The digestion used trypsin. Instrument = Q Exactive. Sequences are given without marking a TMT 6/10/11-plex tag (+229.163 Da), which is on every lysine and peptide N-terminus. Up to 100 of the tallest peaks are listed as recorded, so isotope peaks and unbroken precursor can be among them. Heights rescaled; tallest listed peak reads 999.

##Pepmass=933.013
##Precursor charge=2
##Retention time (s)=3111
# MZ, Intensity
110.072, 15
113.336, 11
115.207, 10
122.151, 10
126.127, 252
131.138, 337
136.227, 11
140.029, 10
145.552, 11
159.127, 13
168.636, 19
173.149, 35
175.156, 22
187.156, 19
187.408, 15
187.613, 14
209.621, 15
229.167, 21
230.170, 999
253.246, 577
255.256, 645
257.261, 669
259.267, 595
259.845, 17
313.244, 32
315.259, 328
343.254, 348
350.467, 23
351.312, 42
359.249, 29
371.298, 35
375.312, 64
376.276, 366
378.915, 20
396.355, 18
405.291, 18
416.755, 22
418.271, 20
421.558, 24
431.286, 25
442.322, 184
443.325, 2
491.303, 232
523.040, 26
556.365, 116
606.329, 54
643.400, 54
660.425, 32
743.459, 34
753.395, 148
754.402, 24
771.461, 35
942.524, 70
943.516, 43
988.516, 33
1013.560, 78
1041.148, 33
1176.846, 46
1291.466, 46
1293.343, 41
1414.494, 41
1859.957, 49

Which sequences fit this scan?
{"IVNSQGNAVFDDK": "firm, 99%"}

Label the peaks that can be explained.
126.13 → reporter
131.14 → reporter
230.17 → intact tag
315.26 → a1
343.25 → b1
359.25 → y1-NH3
376.28 → y1
442.32 → b2
443.33 → b2 iso1
491.30 → y2
556.37 → b3
606.33 → y3
643.40 → b4
743.46 → a5
753.40 → y4
754.40 → y4 iso1
771.46 → b5
942.52 → b7
1013.56 → b8

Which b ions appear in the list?
b1, b2, b3, b4, b5, b7 and b8.

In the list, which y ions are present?
y1, y2, y3 and y4.

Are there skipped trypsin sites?
No, none.